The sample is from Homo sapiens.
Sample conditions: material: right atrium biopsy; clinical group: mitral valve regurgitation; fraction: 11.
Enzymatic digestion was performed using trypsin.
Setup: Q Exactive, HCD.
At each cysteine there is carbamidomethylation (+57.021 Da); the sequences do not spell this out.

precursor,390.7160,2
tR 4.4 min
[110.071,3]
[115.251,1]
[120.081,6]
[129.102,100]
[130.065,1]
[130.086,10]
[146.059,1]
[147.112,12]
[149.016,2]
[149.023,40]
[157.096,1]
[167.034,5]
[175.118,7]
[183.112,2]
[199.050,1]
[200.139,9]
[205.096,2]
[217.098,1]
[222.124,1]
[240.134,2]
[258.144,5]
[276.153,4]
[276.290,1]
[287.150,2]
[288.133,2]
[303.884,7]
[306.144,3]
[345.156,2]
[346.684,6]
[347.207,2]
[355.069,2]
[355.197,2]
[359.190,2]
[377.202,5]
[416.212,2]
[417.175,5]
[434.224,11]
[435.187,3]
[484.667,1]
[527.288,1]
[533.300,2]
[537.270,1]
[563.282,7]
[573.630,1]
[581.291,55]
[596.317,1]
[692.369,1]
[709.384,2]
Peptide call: AKFGTEK
Chance of being right: 0.99
PTMs: none
Molecular formula: C35H57N9O11
Backbone bonds with an ion: 6 of 6
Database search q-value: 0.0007
Species: Homo sapiens
Peak identities: 120.081 Imm-F | 129.102 y1-H2O | 130.086 y1-NH3 | 147.112 y1 | 183.112 b2-NH3 | 200.139 b2 | 205.096 internal FG | 258.144 y2-H2O | 276.153 y2 | 288.133 internal FGT-H2O | 306.144 internal FGT | 346.684 y6-NH3++ | 347.207 b3 | 355.197 y6++ | 359.190 y3-H2O | 377.202 y3 | 416.212 y4-H2O | 434.224 y4 | 435.187 internal FGTE | 563.282 y5-H2O | 581.291 y5 | 709.384 y6